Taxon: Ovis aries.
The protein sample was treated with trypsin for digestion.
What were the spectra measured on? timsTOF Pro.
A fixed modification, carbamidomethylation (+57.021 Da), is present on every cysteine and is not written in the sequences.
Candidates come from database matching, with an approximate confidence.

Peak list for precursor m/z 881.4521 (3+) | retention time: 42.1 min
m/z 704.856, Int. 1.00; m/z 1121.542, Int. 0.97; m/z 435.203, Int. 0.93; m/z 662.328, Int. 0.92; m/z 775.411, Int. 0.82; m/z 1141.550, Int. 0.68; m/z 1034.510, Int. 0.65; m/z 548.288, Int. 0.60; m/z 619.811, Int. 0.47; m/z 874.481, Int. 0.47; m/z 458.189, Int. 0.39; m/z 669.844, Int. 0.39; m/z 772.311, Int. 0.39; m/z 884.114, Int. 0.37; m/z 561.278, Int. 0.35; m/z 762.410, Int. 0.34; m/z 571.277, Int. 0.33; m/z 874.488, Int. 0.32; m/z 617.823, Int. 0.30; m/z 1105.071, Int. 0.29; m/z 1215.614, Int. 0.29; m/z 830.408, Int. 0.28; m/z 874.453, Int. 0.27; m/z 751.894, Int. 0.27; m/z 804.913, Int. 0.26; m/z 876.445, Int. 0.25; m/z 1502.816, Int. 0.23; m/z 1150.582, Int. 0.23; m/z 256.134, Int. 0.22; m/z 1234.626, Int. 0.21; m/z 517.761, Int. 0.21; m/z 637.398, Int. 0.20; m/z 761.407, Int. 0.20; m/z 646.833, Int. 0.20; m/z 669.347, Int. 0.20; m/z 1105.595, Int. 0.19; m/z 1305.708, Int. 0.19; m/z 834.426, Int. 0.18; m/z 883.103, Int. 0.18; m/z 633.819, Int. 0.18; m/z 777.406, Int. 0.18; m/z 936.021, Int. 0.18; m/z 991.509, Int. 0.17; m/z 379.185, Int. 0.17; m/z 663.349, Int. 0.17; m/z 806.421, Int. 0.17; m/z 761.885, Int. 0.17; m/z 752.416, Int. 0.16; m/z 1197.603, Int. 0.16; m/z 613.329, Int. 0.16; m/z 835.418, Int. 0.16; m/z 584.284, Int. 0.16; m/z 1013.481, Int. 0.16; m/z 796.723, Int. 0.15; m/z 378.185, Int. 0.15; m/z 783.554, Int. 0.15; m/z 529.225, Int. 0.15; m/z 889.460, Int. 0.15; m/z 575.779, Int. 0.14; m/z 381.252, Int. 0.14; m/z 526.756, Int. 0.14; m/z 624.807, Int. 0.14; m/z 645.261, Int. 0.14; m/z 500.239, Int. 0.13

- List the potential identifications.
  AAAEDADGAKLQPVALSCVLNIGACK
Match confidence: 99%

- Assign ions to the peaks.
  * 378.185 = y3
* 381.252 = internal PVAL
* 435.203 = y4
* 458.189 = b5
* 517.761 = y9 2+
* 529.225 = b6
* 548.288 = y5
* 561.278 = y10 2+
* 571.277 = b12 2+
* 617.823 = y11 2+
* 619.811 = b13 2+
* 662.328 = y6
* 669.347 = b14 2+
* 704.856 = b15 2+
* 761.407 = b16 2+
* 772.311 = b9
* 775.411 = y7
* 804.913 = b17 2+
* 806.421 = y15-H2O 2+
* 874.481 = y8
* 936.021 = y17 2+
* 1013.481 = b11
* 1034.510 = y9
* 1121.542 = y10
* 1141.550 = b12
* 1150.582 = y22 2+
* 1234.626 = y11

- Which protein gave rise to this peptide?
  Peptidyl-prolyl cis-trans isomerase D (JEQ12_007165, A0A835ZSC4), residues 307 to 332 (shared; other genes: 2).

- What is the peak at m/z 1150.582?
  mz=1150.582; ion=y22 2+; description=the last 22 residues (DADGAKLQPVALSCVLNIGACK), charge 2+

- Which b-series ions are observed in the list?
  b5, b6, b9, b11, b12, b13, b14, b15, b16 and b17.